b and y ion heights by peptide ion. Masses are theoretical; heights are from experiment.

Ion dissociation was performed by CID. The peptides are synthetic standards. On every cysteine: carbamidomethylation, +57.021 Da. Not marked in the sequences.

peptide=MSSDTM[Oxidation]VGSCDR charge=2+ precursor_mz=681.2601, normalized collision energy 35
BEGIN PEAKS
1) 219.080|3% [b2]
2) 290.146|7% [y2]
3) 347.153|1% [y6++]
4) 421.139|15% [b4]
5) 450.177|16% [y3]
6) 471.194|5% [y8++]
7) 522.186|7% [b5]
8) 528.708|1% [y9++]
9) 537.209|35% [y4]
10) 572.224|23% [y10++]
11) 594.230|100% [y5]
12) 615.740|31% [y11++]
13) 669.222|26% [b6]
14) 693.298|47% [y6]
15) 768.290|30% [b7]
16) 825.312|7% [b8]
17) 840.334|23% [y7]
18) 912.344|3% [b9]
19) 941.382|22% [y8]
20) 1056.408|13% [y9]
21) 1072.374|3% [b10]
22) 1143.441|17% [y10]
23) 1187.401|6% [b11]
24) 1230.473|6% [y11]
END PEAKS

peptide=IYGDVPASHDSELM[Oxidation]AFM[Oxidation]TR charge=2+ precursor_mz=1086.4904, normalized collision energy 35
BEGIN PEAKS
1) 334.176|1% [b3]
2) 423.202|6% [y3]
3) 449.203|5% [b4]
4) 528.243|1% [b10++]
5) 548.271|9% [b5]
6) 559.254|1% [y9++]
7) 570.270|6% [y4]
8) 636.281|1% [b12++]
9) 641.308|10% [y5]
10) 645.324|2% [b6]
11) 685.297|3% [y11++]
12) 692.823|1% [b13++]
13) 716.361|2% [b7]
14) 728.813|5% [y12++]
15) 764.332|3% [y13++]
16) 766.340|1% [b14++]
17) 788.343|7% [y6]
18) 803.393|8% [b8]
19) 812.858|100% [y14++]
20) 862.393|88% [y15++]
21) 875.393|1% [b16++]
22) 901.427|10% [y7]
23) 919.906|2% [y16++]
24) 940.452|14% [b9]
25) 948.417|24% [y17++]
26) 948.911|24% [b17++]
27) 999.435|2% [b18++]
28) 1029.948|5% [y18++]
29) 1030.470|11% [y8]
30) 1055.479|94% [b10]
31) 1117.502|19% [y9]
32) 1142.511|3% [b11]
33) 1232.529|17% [y10]
34) 1271.554|9% [b12]
35) 1369.588|14% [y11]
36) 1384.638|8% [b13]
37) 1456.620|12% [y12]
38) 1527.657|3% [y13]
39) 1531.673|5% [b14]
40) 1602.710|4% [b15]
41) 1624.709|45% [y14]
42) 1723.778|1% [y15]
43) 1749.779|3% [b16]
44) 1895.826|1% [y17]
45) 1896.814|2% [b17]
46) 1997.862|1% [b18]
END PEAKS

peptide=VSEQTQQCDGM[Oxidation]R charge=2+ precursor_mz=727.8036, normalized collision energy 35
BEGIN PEAKS
1) 316.150|5% [b3]
2) 322.154|8% [y2]
3) 379.176|29% [y3]
4) 391.650|1% [y6++]
5) 444.209|10% [b4]
6) 455.679|2% [y7++]
7) 494.203|83% [y4]
8) 506.203|7% [y8++]
9) 545.257|12% [b5]
10) 570.232|13% [y9++]
11) 634.753|22% [y10++]
12) 654.233|100% [y5]
13) 673.315|35% [b6]
14) 678.269|35% [y11++]
15) 782.292|92% [y6]
16) 801.374|28% [b7]
17) 910.351|62% [y7]
18) 961.404|34% [b8]
19) 1011.398|67% [y8]
20) 1076.431|37% [b9]
21) 1133.453|9% [b10]
22) 1139.457|13% [y9]
23) 1268.499|2% [y10]
24) 1280.488|12% [b11]
25) 1355.531|1% [y11]
END PEAKS

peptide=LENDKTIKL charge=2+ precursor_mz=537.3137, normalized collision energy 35
BEGIN PEAKS
1) 243.134|39% [b2]
2) 260.197|27% [y2]
3) 301.715|1% [y5++]
4) 351.177|2% [b6++]
5) 357.177|4% [b3]
6) 359.229|1% [y6++]
7) 373.281|5% [y3]
8) 407.719|10% [b7++]
9) 416.250|46% [y7++]
10) 471.766|37% [b8++]
11) 472.204|45% [b4]
12) 474.329|11% [y4]
13) 480.772|100% [y8++]
14) 600.299|8% [b5]
15) 602.424|25% [y5]
16) 701.346|28% [b6]
17) 717.451|12% [y6]
18) 814.430|96% [b7]
19) 831.493|66% [y7]
20) 942.525|7% [b8]
21) 960.536|9% [y8]
END PEAKS

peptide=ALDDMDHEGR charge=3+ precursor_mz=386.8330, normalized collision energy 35
BEGIN PEAKS
1) 116.574|1% [y2++]
2) 175.119|1% [y1]
3) 181.095|1% [y3++]
4) 185.128|7% [b2]
5) 232.140|1% [y2]
6) 249.625|1% [y4++]
7) 300.155|1% [b3]
8) 307.138|1% [y5++]
9) 361.183|1% [y3]
10) 372.658|1% [y6++]
11) 399.658|1% [b7++]
12) 415.182|1% [b4]
13) 430.172|4% [y7++]
14) 487.685|100% [y8++]
15) 492.690|1% [b9++]
16) 498.242|1% [y4]
17) 544.227|6% [y9++]
18) 546.223|1% [b5]
19) 613.269|1% [y5]
20) 661.250|1% [b6]
21) 744.309|1% [y6]
END PEAKS

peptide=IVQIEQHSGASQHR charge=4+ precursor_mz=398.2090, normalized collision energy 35
BEGIN PEAKS
1) 147.417|1% [y3+++]
2) 156.593|1% [y2++]
3) 175.119|2% [y1]
4) 176.428|1% [y4+++]
5) 200.107|1% [y5+++]
6) 213.160|18% [b2]
7) 219.114|1% [y6+++]
8) 248.125|1% [y7+++]
9) 264.138|1% [y4++]
10) 293.811|1% [y8+++]
11) 299.656|1% [y5++]
12) 312.178|2% [y2]
13) 328.167|1% [y6++]
14) 336.497|2% [y9+++]
15) 341.218|7% [b3]
16) 371.683|3% [y7++]
17) 379.511|2% [y10+++]
18) 417.206|20% [y11+++]
19) 424.735|1% [b7++]
20) 440.213|2% [y8++]
21) 440.236|2% [y3]
22) 454.302|100% [b4]
23) 459.892|80% [y12+++]
24) 472.572|1% [b13+++]
25) 492.915|16% [y13+++]
26) 504.242|4% [y9++]
27) 527.268|1% [y4]
28) 532.280|1% [b10++]
29) 568.763|6% [y10++]
30) 575.796|1% [b11++]
31) 583.345|1% [b5]
32) 625.305|6% [y11++]
33) 655.327|1% [y6]
34) 689.335|1% [y12++]
35) 708.355|1% [b13++]
36) 742.359|1% [y7]
37) 848.462|1% [b7]
END PEAKS

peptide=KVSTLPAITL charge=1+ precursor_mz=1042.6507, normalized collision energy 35
BEGIN PEAKS
1) 315.203|1% [b3]
2) 346.234|1% [y3]
3) 416.250|1% [b4]
4) 417.271|1% [y4]
5) 514.324|26% [y5]
6) 529.334|31% [b5]
7) 626.387|1% [b6]
8) 627.408|5% [y6]
9) 697.424|14% [b7]
10) 728.455|1% [y7]
11) 810.508|100% [b8]
12) 815.487|2% [y8]
13) 911.556|46% [b9]
14) 914.556|2% [y9]
END PEAKS

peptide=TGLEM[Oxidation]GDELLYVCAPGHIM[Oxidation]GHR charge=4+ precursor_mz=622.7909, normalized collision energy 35
BEGIN PEAKS
1) 175.119|1% [y1]
2) 185.103|1% [y3++]
3) 210.444|1% [y5+++]
4) 256.131|1% [y6+++]
5) 272.160|1% [b3]
6) 307.489|1% [y8+++]
7) 312.178|1% [y2]
8) 315.163|1% [y5++]
9) 331.168|1% [y9+++]
10) 369.199|2% [y3]
11) 383.693|1% [y6++]
12) 384.511|10% [y10+++]
13) 401.203|1% [b4]
14) 412.203|1% [y7++]
15) 417.534|21% [y11+++]
16) 460.730|17% [y8++]
17) 471.889|38% [y12+++]
18) 496.248|26% [y9++]
19) 509.583|7% [y13+++]
20) 516.235|2% [y4]
21) 547.278|2% [y14+++]
22) 548.238|2% [b5]
23) 576.263|100% [y10++]
24) 590.292|4% [y15+++]
25) 605.260|12% [b6]
26) 628.635|1% [y16+++]
27) 629.319|1% [y5]
28) 647.642|1% [y17+++]
29) 696.654|3% [y18+++]
30) 707.329|61% [y12++]
31) 720.287|1% [b7]
32) 739.668|5% [y19+++]
33) 763.871|5% [y13++]
34) 766.378|1% [y6]
35) 772.015|1% [b21+++]
36) 777.362|1% [y20+++]
37) 796.370|4% [y21+++]
38) 820.413|3% [y14++]
39) 823.399|1% [y7]
40) 849.329|5% [b8]
41) 884.935|4% [y15++]
42) 920.452|3% [y8]
43) 930.419|1% [b17++]
44) 942.448|1% [y16++]
45) 962.414|18% [b9]
46) 991.489|2% [y9]
47) 1044.477|1% [y18++]
48) 1060.479|1% [b19++]
49) 1075.498|21% [b10]
50) 1238.561|8% [b11]
51) 1337.629|2% [b12]
END PEAKS